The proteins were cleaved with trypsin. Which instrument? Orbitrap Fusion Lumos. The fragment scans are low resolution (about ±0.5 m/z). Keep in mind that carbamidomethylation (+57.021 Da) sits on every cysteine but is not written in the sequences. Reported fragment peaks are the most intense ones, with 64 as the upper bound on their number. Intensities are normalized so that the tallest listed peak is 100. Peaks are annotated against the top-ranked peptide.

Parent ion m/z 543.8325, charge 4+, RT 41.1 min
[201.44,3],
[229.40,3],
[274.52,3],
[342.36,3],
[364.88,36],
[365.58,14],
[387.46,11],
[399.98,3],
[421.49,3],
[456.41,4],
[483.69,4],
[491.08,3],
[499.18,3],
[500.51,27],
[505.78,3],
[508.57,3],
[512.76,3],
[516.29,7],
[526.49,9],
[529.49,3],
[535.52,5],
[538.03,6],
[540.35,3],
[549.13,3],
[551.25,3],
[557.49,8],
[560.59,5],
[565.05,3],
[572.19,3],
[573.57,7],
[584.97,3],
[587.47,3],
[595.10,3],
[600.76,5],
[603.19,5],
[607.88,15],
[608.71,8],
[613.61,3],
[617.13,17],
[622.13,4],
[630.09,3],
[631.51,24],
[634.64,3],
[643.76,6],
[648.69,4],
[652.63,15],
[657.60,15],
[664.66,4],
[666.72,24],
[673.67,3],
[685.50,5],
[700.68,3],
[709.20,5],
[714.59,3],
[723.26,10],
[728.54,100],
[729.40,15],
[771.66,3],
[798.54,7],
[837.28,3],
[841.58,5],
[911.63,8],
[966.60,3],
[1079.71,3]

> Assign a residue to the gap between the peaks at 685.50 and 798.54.
The gap equals 113.04 and corresponds to leucine or isoleucine (L/I), which has a residue mass of 113.08.

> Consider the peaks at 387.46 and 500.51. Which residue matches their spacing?
With a residue mass of 113.08, leucine or isoleucine (L/I) matches the gap of 113.05.

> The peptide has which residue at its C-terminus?
Arginine (R)

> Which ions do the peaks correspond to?
387.46 is y3 | 500.51 is y4 | 631.51 is y5 | 728.54 is y6 | 364.88 is y6++ | 841.58 is y7 | 557.49 is b5 | 685.50 is b6 | 798.54 is b7 | 911.63 is b8 | 456.41 is b8++ | 538.03 is b9++ | 573.57 is b10++ | 617.13 is b11++ | 666.72 is b12++ | 723.26 is b13++ | 771.66 is b14++ | 540.35 is b5-NH3 | 607.88 is b11-H2O++ | 657.60 is b12-H2O++ or a6 | 729.40 is y6 isotope

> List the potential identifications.
GRFPVKLIYASVLPMILVR (near certain)

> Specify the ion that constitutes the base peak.
m/z 728.54 is y6: the last 6 residues (PMILVR), charge 1+.

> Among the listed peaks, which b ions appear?
b5, b6, b7, b8, b9, b10, b11, b12, b13 and b14.

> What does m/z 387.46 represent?
The peak at m/z 387.46 is assigned to y3, which represents the last 3 residues (LVR), charge 1+.